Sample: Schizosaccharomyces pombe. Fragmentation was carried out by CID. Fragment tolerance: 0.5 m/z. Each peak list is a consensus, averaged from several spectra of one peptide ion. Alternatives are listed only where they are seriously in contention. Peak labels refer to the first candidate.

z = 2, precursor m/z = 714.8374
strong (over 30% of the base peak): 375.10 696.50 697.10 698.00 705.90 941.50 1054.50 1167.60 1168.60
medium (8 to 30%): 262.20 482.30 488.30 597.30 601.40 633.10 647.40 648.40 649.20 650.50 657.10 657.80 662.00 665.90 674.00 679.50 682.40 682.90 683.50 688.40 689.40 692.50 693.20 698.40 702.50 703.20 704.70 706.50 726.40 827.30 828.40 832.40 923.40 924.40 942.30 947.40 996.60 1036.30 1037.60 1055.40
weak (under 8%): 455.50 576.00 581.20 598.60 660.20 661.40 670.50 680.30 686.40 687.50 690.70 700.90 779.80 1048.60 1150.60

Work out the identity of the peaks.
y4 482.30; y5 597.30; y6 726.40; y7 827.30; y8 941.50; y9 1054.50; y10 1167.60; y11^2+ 657.80; b2 262.20; b3 375.10; b4 488.30; b6 703.20; b7 832.40; b8 947.40; b9 1048.60; y8-18 923.40; y10-17 1150.60; b6-17 686.40; precursor-18^2+ 705.90; y7 M+1 828.40; y9 M+1 1055.40; y10 M+1 1168.60

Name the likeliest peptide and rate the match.
1. NM(+15.99)LLNTEDTSFK, almost certain